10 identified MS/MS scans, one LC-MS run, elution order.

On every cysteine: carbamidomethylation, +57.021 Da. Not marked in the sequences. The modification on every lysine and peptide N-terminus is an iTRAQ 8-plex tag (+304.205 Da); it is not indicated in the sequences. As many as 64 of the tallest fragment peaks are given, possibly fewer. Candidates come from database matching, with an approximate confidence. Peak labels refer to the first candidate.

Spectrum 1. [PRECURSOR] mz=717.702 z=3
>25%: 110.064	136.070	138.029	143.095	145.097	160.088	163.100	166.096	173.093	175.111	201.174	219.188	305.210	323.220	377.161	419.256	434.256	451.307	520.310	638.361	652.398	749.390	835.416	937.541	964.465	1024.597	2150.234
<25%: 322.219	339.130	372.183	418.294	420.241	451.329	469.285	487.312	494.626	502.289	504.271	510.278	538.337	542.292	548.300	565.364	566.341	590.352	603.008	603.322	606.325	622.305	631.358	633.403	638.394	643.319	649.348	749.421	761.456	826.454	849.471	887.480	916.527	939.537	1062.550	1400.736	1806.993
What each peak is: 434.256 -> b1 +E | 548.300 -> b2 +N | 649.348 -> b3 +T | 835.416 -> b5 +EG | 964.465 -> b6 +E | 504.271 -> y9-NH3^2 | 520.310 -> a2
Match: ENTEGEYSGLEHQVVR
Match confidence: probable, 90%
Other contenders: none close
Calculated mass: 2150.0547 Da | Backbone bonds with an ion: 5 of 15 | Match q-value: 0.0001

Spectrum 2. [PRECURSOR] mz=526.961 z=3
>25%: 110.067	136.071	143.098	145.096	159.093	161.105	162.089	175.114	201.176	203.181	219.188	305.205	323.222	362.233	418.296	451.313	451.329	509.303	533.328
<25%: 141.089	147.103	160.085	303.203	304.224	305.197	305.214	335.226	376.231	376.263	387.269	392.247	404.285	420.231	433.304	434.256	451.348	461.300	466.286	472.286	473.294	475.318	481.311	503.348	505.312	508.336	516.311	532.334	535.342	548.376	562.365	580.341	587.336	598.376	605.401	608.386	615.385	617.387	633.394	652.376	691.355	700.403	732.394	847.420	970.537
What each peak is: 387.269 -> y3 +LVR | 516.311 -> y4 +E | 732.394 -> y6 +DT | 847.420 -> y7 +D | 418.296 -> b1 +L | 475.318 -> b2 +G | 532.334 -> b3 +G | 633.394 -> b4 +T | 615.385 -> b4-H2O | 305.214 -> whole tag
Match: LGGTVDDTELVR
Match confidence: probable, 90%
Other contenders: none close
Calculated mass: 1577.8568 Da | Backbone bonds with an ion: 8 of 11 | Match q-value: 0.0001 | Protein match: T-complex protein 1 subunit delta (Ahy_B03g062418, A0A444ZUB2) | Protein's organism: Arachis hypogaea

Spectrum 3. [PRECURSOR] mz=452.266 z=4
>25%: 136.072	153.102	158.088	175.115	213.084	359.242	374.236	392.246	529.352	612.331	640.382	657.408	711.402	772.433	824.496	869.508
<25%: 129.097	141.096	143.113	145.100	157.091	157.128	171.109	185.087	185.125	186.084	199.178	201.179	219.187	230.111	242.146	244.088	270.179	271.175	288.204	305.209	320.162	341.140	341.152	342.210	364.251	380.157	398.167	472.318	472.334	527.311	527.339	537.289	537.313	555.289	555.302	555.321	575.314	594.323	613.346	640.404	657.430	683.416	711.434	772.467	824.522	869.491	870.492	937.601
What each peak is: 288.204 -> y2 +LR | 359.242 -> y3 +A | 529.352 -> y5 +GI | 657.408 -> y6 +Q | 772.433 -> y7 +D | 869.491 -> y8 +P | 392.246 -> b1 +S | 555.302 -> b2 +Y | 612.331 -> b3 +G | 711.402 -> b4 +V | 824.496 -> b5 +L | 271.175 -> y2-NH3 | 342.210 -> y3-NH3 | 640.382 -> y6-NH3 | 594.323 -> b3-H2O | 364.251 -> a1 | 527.311 -> a2 | 320.162 -> int YGV | 398.167 -> int PDQG
Match: SYGVLIPDQGIALR
Match confidence: confident, 99%
Other contenders: none close
Calculated mass: 1805.0354 Da | Backbone bonds with an ion: 11 of 13 | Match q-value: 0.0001

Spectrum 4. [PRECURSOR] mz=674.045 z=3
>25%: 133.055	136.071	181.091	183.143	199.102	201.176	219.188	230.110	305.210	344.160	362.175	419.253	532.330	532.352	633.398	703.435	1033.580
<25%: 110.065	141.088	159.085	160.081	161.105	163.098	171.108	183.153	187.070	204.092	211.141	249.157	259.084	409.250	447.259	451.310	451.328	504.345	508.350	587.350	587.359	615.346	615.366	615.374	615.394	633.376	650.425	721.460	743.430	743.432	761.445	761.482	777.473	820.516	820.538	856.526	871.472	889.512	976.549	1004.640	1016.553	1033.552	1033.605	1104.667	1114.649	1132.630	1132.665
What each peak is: 419.253 -> b1 +N | 532.330 -> b2 +L | 633.398 -> b3 +T | 761.445 -> b4 +Q | 889.512 -> b5 +Q | 976.549 -> b6 +S | 1033.552 -> b7 +G | 1132.630 -> b8 +V | 187.070 -> y2-NH3 | 871.472 -> y8-NH3 | 615.374 -> b3-H2O | 743.432 -> b4-H2O | 504.345 -> a2
Match: NLTQQSGVPIPTYLAN
Match confidence: confident, 99%
Other contenders: none close
Calculated mass: 2019.0944 Da | Backbone bonds with an ion: 8 of 15 | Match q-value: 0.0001 | Protein match: FAM86 N-terminal domain-containing protein (Ahy_B06g081092, A0A444YK47) | Protein's organism: Arachis hypogaea

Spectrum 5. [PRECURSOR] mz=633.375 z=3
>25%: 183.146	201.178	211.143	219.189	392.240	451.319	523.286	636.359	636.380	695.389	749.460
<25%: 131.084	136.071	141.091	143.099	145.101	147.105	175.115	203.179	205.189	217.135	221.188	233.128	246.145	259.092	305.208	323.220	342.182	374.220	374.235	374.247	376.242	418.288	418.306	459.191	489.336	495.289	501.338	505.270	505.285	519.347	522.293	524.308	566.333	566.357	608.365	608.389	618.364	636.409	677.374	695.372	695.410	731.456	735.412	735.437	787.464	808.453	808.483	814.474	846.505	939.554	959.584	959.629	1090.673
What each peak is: 451.319 -> y1 +K | 695.389 -> y3 +ED | 808.483 -> y4 +I | 392.240 -> b1 +S | 523.286 -> b2 +M | 636.359 -> b3 +L | 749.460 -> b4 +L | 846.505 -> b5 +P | 959.584 -> b6 +L | 677.374 -> y3-H2O | 566.333 -> y7-H2O^2 | 505.270 -> b2-H2O | 618.364 -> b3-H2O | 731.456 -> b4-H2O | 495.289 -> a2 | 608.365 -> a3 | 342.182 -> int PLM
Match: SMLLPLMIEDK
Match confidence: confident, 99%
Other contenders: none close
Calculated mass: 1897.0878 Da | Backbone bonds with an ion: 9 of 10 | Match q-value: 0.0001 | Protein match: Uncharacterized protein (Ahy_A04g020840, A0A445DIP1) | Protein's organism: Arachis hypogaea

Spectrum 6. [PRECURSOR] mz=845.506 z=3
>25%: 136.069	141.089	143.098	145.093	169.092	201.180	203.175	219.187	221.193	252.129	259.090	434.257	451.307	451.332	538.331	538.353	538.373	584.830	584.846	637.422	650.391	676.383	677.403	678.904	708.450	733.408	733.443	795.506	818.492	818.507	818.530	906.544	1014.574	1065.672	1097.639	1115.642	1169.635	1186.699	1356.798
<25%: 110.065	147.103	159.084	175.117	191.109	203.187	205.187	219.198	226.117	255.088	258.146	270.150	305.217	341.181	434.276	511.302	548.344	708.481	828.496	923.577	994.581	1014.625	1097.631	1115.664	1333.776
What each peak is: 538.353 -> y2 +SK | 637.422 -> y3 +V | 708.450 -> y4 +A | 994.581 -> y7 +AQS | 434.257 -> b1 +E | 676.383 -> b3 +IE | 733.408 -> b4 +G | 1014.574 -> b7 +LPA | 1115.642 -> b8 +T | 1097.631 -> b8-H2O | 258.146 -> int SAV | 341.181 -> int PATA
Match: EIEGLPATALGLAAQSAVSK
Match confidence: probable, 90%
Other contenders: none close
Calculated mass: 2533.4577 Da | Backbone bonds with an ion: 9 of 19 | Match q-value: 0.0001

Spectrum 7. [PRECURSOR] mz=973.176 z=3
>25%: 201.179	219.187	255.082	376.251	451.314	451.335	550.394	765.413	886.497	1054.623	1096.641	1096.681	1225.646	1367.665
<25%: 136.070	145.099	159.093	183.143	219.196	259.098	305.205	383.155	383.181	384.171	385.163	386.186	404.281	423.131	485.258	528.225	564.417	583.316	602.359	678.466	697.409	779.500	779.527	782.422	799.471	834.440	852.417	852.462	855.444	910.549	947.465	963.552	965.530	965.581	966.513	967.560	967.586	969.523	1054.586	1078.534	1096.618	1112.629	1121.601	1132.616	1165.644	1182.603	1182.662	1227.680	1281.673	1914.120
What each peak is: 451.314 -> y1 +K | 550.394 -> y2 +V | 779.500 -> y4 +TQ | 910.549 -> y5 +M | 967.560 -> y6 +G | 1054.586 -> y7 +S | 376.251 -> b1 +A | 602.359 -> b3 +PE | 765.413 -> b4 +Y | 965.530 -> b6 +SL | 834.440 -> b5-H2O
Match: APEYSLFDTCFDLSGMTQVK
Match confidence: probable, 90%
Other contenders: none close
Calculated mass: 2916.4499 Da | Backbone bonds with an ion: 10 of 19 | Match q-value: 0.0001 | Protein match: Peptidase A1 domain-containing protein (Ahy_B02g057577, A0A445ACL8) | Protein's organism: Arachis hypogaea

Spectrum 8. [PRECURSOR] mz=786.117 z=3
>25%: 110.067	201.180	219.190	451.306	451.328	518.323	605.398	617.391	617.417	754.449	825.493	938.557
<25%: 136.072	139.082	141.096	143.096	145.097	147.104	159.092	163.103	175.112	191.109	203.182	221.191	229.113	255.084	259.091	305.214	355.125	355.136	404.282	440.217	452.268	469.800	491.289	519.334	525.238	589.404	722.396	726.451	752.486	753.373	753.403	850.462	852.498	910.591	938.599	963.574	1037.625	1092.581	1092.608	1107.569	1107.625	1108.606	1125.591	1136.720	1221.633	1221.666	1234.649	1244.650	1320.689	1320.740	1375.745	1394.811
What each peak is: 605.398 -> y3 +PGK | 491.289 -> b1 +W | 753.373 -> b3 +FD | 1125.591 -> b7 | 1375.745 -> b9 +HL | 963.574 -> y7-H2O | 1107.569 -> b7-H2O | 1244.650 -> b8-H2O | 159.092 -> Imm-W | 305.214 -> whole tag
Match: WFDVVSSHLAASFPGK
Match confidence: probable, 90%
Other contenders: none close
Calculated mass: 2355.2837 Da | Backbone bonds with an ion: 5 of 15 | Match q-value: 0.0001 | Protein match: Translation elongation factor EF1B beta/delta subunit guanine nucleotide exchange domain-containing protein (Ahy_B03g068326, A0A445A9D0) | Protein's organism: Arachis hypogaea
Probably mixed in: VNVHALVVEELQAAEYLR, charge 3, m/z 786.45; its peaks: 518.323 -> b2 | 617.391 -> b3 | 754.449 -> b4 | 825.493 -> b5 | 1320.689 -> y11

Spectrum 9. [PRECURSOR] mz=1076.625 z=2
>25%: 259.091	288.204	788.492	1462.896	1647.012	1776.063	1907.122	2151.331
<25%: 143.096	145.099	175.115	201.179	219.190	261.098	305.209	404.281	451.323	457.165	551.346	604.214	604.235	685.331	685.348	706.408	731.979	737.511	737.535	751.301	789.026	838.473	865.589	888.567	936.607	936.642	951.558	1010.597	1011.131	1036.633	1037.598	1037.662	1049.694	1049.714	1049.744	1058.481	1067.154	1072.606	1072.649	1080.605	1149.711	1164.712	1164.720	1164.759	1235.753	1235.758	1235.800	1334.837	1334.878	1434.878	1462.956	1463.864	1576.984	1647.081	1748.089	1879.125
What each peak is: 288.204 -> y2 +IR | 1072.606 -> y10 | 404.281 -> b1 +V | 551.346 -> b2 +F | 838.473 -> b5 +SAE | 951.558 -> b6 +L | 1080.605 -> b7 +E
Match: VFSAELEGPIVFVGDIR
Match confidence: probable, 90%
Other contenders: none close
Calculated mass: 2151.1883 Da | Backbone bonds with an ion: 6 of 16 | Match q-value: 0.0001

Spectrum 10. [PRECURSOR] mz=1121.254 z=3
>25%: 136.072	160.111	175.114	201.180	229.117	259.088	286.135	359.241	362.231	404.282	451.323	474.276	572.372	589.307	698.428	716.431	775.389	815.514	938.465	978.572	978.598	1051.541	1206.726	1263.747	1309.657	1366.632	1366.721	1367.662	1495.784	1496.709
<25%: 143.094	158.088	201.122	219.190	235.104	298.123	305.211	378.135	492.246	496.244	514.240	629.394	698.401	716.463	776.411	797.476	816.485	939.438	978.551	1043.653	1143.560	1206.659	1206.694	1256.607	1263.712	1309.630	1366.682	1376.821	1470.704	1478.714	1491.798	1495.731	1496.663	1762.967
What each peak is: 359.241 -> y3 +LAR | 474.276 -> y4 +D | 775.389 -> y6 +WD | 1051.541 -> y8 +LY | 1309.630 -> y11 +GSN | 1366.632 -> y12 +G | 362.231 -> b1 +G | 572.372 -> b3 +PL | 629.394 -> b4 +G | 716.431 -> b5 +S | 978.551 -> b7 +VY | 1206.659 -> b9 +LD | 1263.712 -> b10 +G | 1491.798 -> b12 +ID | 698.401 -> b5-H2O | 797.476 -> b6-H2O | 305.211 -> whole tag
Match: GPLGSVYLDGIDFDIEGGSNLYWDDLAR
Match confidence: confident, 99%
Other contenders: none close
Calculated mass: 3360.6457 Da | Backbone bonds with an ion: 14 of 27 | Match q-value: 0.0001 | Protein match: Acidic endochitinase (DS421_19g668200, A0A6B9VCC1) | Protein's organism: Arachis hypogaea

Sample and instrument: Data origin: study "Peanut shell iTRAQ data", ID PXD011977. The sample was taken from Arachis hypogaea. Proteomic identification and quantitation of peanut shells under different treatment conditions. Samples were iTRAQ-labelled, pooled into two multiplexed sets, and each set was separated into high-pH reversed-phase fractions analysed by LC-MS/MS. Conditions of this sample: run type: fraction series; material: shell; extract: high-pH reversed-phase peptide fraction; itraq channels: mixed treatment conditions. The proteins had been digested by trypsin. Mass spectrometer used: TripleTOF 5600.